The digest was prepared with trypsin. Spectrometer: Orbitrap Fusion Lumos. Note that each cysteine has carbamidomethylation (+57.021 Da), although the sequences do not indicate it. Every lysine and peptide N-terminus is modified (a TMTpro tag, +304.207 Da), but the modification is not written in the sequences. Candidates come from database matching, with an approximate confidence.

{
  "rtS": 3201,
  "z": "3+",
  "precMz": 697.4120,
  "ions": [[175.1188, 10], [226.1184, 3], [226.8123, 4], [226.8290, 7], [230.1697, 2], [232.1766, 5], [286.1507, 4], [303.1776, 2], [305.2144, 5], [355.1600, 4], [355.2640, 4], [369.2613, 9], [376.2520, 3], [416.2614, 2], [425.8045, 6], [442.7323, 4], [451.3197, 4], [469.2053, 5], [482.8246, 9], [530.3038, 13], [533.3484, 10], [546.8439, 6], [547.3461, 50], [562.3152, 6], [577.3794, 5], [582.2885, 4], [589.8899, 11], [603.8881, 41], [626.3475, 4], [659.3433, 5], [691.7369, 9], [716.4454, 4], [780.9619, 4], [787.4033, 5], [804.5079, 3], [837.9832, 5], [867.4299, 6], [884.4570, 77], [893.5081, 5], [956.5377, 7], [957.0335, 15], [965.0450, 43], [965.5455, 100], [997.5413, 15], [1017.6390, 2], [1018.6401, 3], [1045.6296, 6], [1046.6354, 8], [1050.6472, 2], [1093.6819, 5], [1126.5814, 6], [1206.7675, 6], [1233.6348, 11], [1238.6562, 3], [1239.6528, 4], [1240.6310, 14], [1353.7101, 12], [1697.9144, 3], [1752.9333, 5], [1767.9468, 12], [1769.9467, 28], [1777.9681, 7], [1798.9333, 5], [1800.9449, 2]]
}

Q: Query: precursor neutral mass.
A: By the relation M = (m/z − 1.00728) × 3, M is 2089.214 Da.

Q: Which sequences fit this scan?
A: KLNEIPQENIQR, probability 0.99

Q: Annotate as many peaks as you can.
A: y7+ at 884.4570, b4++ at 547.3461, b5++ at 603.8881, y8+ at 997.5413, y10+ at 1240.6310, y4+ at 530.3038, y11+ at 1353.7101, y1+ at 175.1188, prec-NH3+++ at 691.7369, b1++ at 369.2613, b3++ at 482.8246, b2++ at 425.8045, y7-NH3+ at 867.4299, y9+ at 1126.5814, b5+ at 1206.7675, b9++ at 837.9832, y5+ at 659.3433, y6+ at 787.4033, int. PQEN at 469.2053, tag ion at 305.2144, b4+ at 1093.6819, int. PQE at 355.1600, y7++ at 442.7323, int. PQENI at 582.2885, y2-NH3+ at 286.1507, b7++ at 716.4454, b8++ at 780.9619, int. PQ at 226.1184, y3+ at 416.2614, y2+ at 303.1776

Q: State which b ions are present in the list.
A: b1, b2, b3, b4, b5, b7, b8 and b9.

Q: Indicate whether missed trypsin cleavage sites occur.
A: 1 in total, after K1.